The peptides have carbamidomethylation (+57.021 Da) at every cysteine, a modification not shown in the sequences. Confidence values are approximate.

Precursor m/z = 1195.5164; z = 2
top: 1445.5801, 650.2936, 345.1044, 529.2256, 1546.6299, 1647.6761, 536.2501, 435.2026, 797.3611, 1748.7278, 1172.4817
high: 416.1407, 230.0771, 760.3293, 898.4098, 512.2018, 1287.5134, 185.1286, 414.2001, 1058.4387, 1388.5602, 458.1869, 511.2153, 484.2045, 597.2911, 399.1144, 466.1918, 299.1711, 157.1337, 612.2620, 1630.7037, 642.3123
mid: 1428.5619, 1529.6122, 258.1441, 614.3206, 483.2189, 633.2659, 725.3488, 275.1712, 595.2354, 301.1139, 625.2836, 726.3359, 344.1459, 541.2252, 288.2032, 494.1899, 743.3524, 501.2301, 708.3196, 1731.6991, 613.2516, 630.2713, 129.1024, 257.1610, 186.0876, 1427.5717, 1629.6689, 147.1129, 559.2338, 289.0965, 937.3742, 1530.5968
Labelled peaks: 147.1129 -> y1 +K | 275.1712 -> y2 +Q | 435.2026 -> y3 +C | 536.2501 -> y4 +T | 650.2936 -> y5 +N | 797.3611 -> y6 +F | 898.4098 -> y7 +T | 1058.4387 -> y8 +C | 1172.4817 -> y9 +N | 1287.5134 -> y10 +D | 1388.5602 -> y11 +T | 1445.5801 -> y12 +G | 1546.6299 -> y13 +T | 1647.6761 -> y14 +T | 1748.7278 -> y15 +T | 185.1286 -> b2 +LA | 299.1711 -> b3 +N | 414.2001 -> b4 +D | 529.2256 -> b5 +D | 642.3123 -> b6 +L | 743.3524 -> b7 +T | 129.1024 -> y1-H2O | 257.1610 -> y2-H2O | 258.1441 -> y2-NH3 | 633.2659 -> y5-NH3 | 1427.5717 -> y12-H2O | 1428.5619 -> y12-NH3 | 1529.6122 -> y13-NH3 | 1629.6689 -> y14-H2O | 1731.6991 -> y15-NH3 | 511.2153 -> b5-H2O | 512.2018 -> b5-NH3 | 625.2836 -> b6-NH3 | 725.3488 -> b7-H2O | 726.3359 -> b7-NH3 | 157.1337 -> a2 | 501.2301 -> a5 | 186.0876 -> int(AN) | 230.0771 -> int(ND) | 289.0965 -> int(CQ) | 301.1139 -> int(AND) | 344.1459 -> int(DDL) | 345.1044 -> int(NDD) | 416.1407 -> int(ANDD) | 458.1869 -> int(NDDL)
Assignment: LANDDLTTTGTDNCTFNTCQK, 0.99
Calculated mass: 2389.0162 Da
Mass error: +0.9 ppm
From protein: Dihydropyrimidinase (DPYS, Q14117)
Position in protein: 315-335
Measured neutral mass: 2389.018 Da

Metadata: Sample source (organism): Homo sapiens. The sample: material: liver tissue; method: LC-MS/MS, Q Exactive HF. Peptides were fragmented with HCD.